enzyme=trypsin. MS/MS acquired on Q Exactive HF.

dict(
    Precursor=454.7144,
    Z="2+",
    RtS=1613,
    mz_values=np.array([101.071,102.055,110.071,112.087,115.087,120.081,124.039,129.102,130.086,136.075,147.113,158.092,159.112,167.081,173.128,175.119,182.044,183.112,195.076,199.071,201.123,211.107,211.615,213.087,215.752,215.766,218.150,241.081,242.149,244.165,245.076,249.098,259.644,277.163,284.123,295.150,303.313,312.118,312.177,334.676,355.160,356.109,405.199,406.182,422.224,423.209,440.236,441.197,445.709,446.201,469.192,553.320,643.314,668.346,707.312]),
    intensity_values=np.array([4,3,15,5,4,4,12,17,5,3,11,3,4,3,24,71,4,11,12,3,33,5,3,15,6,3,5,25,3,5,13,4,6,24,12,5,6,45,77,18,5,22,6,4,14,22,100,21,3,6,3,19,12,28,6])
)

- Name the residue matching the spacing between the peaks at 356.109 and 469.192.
  The gap is 113.083, which matches leucine or isoleucine (L/I), residue mass 113.084.

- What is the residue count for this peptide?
  A total of 7 residues.

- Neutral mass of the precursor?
  907.414 Da. Working: subtract the proton mass 1.00728 from the m/z, then multiply by 2.

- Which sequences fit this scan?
  [Gln->pyro-Glu]-QEDIQHR
Match confidence: secure, 99%

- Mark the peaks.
  175.119 is y1 +R, 312.177 is y2 +H, 440.236 is y3 +Q, 553.320 is y4 +I, 277.163 is y4++, 668.346 is y5 +D, 334.676 is y5++, 241.081 is b2 +[Gln->pyro-Glu]-QE, 356.109 is b3 +D, 469.192 is b4 +I, 158.092 is y1-NH3, 295.150 is y2-NH3, 422.224 is y3-H2O, 423.209 is y3-NH3, 213.087 is a2, 441.197 is a4, 445.709 is precursor-H2O++, 446.201 is precursor-NH3++, 242.149 is internal IQ, 245.076 is internal ED, 101.071 is Q immonium, 102.055 is E immonium, 110.071 is H immonium, 112.087 is R-NH3 immonium

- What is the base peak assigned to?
  The ion observed at m/z 440.236 is y3. It represents the last 3 residues (QHR), charge 1+.